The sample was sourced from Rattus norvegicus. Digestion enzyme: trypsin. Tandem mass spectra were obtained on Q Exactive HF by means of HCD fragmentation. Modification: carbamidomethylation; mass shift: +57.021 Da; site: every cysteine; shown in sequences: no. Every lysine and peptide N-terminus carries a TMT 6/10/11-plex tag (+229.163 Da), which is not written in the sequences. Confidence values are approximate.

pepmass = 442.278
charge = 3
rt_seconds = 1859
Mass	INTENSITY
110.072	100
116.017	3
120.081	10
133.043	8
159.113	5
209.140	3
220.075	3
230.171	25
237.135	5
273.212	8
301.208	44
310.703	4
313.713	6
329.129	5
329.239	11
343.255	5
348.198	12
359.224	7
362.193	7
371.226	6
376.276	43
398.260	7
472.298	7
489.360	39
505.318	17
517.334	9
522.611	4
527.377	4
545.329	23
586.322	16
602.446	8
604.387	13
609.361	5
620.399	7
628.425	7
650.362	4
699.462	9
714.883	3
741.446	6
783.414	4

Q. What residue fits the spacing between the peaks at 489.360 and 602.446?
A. The residue matching the gap of 113.086 is leucine or isoleucine (L/I), residue mass 113.084.

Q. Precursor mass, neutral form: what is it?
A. The calculation (m/z − 1.00728) × 3 returns 1323.812 Da.

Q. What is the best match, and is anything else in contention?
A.
#1 VPCHLLK	high, 99%

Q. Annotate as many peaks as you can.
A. 110.072 = imm. H; 376.276 = y(1); 489.360 = y(2); 230.171 = tag ion; 586.322 = b(3); 329.239 = b(1); 133.043 = imm. C(cam); 602.446 = y(3); 362.193 = b(4)++

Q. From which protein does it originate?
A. Ubiquitin carboxyl-terminal hydrolase 40 (Usp40, D3ZL95), residues 498 to 504.